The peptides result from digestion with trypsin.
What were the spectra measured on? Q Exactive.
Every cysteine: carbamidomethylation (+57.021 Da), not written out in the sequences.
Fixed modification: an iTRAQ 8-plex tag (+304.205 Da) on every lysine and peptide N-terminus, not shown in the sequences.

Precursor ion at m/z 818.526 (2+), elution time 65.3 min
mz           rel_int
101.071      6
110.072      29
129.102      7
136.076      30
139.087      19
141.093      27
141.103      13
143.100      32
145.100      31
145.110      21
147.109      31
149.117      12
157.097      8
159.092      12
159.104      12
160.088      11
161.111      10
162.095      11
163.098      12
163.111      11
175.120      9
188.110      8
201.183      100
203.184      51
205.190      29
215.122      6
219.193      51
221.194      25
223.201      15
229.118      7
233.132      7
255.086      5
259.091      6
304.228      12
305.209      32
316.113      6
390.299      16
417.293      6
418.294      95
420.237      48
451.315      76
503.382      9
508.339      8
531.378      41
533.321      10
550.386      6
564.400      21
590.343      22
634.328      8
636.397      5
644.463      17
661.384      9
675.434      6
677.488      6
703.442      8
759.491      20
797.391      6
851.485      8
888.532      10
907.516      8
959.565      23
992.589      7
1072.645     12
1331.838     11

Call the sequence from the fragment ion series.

The precursor at m/z 818.526 with charge 2+ has a neutral mass of 1635.037 Da.

Series: y; read from: C-terminus; start: water plus a proton (19.018):
y1 451.315: +432.297 = K(+304.21)
y2 564.400: +113.085 = L/I
y3 677.488: +113.088 = L/I
y 992.589: +315.101 = a gap of unknown composition
From the last y ion up to MH+: 643.46 = a gap of unknown composition

b ladder, read from the N-terminal end, beginning with a proton (1.007):
b1 418.294: +417.287 = L/I with the terminal +304.21
b2 531.378: +113.084 = L/I
b3 644.463: +113.085 = L/I
b4 759.491: +115.028 = D
b5 888.532: +129.041 = E
b6 959.565: +71.033 = A
b7 1072.645: +113.080 = L/I
Delta mass, final b ion to full peptide (MH+ minus water): 545.39 = tentatively K(+304.21) + L/I, order unknown

The peptide matched here is LLIDEAILK; its mass is calculated as 1635.043 Da. The ladders do not distinguish L from I.

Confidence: near certain
Matched peaks: [(305.209, "whole tag"), (316.113, "internal DEA"), (390.299, "a1"), (418.294, "b1"), (451.315, "y1"), (503.382, "a2"), (531.378, "b2"), (564.400, "y2"), (644.463, "b3"), (677.488, "y3"), (759.491, "b4"), (888.532, "b5"), (959.565, "b6"), (992.589, "y6"), (1072.645, "b7")]